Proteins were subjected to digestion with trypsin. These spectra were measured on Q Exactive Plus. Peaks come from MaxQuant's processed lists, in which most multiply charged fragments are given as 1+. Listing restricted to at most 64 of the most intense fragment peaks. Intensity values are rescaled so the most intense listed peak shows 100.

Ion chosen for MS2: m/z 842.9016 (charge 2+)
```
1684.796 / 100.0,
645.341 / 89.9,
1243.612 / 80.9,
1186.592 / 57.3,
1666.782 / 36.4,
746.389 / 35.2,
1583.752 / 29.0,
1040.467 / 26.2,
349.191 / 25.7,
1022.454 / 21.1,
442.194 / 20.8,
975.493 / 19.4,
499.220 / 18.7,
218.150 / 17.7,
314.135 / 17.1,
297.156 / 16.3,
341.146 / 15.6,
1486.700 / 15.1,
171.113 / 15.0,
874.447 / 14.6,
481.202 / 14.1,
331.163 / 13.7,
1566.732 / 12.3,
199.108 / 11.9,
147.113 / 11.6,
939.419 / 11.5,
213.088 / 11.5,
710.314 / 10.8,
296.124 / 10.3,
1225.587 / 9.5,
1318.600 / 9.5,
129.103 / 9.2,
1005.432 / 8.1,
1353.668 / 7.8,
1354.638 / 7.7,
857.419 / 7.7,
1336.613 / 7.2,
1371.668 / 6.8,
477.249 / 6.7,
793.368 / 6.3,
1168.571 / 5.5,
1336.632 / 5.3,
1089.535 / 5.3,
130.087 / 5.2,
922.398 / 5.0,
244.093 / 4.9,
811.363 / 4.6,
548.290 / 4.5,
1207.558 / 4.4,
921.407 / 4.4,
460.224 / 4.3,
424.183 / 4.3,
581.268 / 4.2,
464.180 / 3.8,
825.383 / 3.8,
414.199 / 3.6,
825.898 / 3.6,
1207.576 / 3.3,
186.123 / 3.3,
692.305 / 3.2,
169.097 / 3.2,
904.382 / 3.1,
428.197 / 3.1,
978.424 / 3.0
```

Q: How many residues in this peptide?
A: Residues: 16.

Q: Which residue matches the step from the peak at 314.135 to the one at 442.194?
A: The gap amounts to 128.059; the matching residue is glutamine (Q) at residue mass 128.059.

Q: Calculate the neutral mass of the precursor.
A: 1683.789 Da, from (m/z − 1.00728) × 2.

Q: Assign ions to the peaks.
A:
129.103,y1-H2O+
130.087,y1-NH3+
147.113,y1+
169.097,int PA
171.113,a2+
199.108,b2+
213.088,int PD
218.150,y2+
244.093,int DQ
296.124,b3-H2O+
297.156,int PAQ
314.135,b3+
331.163,int TQT
341.146,int PDQ
349.191,y3+
414.199,a4+
424.183,b4-H2O+
428.197,int PAQM
442.194,b4+
460.224,y4-NH3+
477.249,y4+
481.202,b5-H2O+
499.220,b5+
548.290,y5+
645.341,y6+
692.305,b7-H2O+
710.314,b7+
746.389,y7+
811.363,b8+
857.419,y8-NH3+
874.447,y8+
921.407,b9-H2O+
922.398,b9-NH3+
939.419,b9+
975.493,y9+
1022.454,b10-H2O+
1040.467,b10+
1089.535,y10+
1168.571,y11-H2O+
1186.592,y11+
1243.612,y12+
1318.600,b13-H2O+
1336.613,b13+
1353.668,y13-H2O+
1354.638,y13-NH3+
1371.668,y13+
1486.700,y14+
1566.732,y15-NH3+
1583.752,y15+
1684.796,prec+

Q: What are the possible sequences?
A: TPDQGPNTQTPAQMAK
Est. probability: 0.99

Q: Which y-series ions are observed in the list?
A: y1, y2, y3, y4, y5, y6, y7, y8, y9, y10, y11, y12, y13, y14 and y15.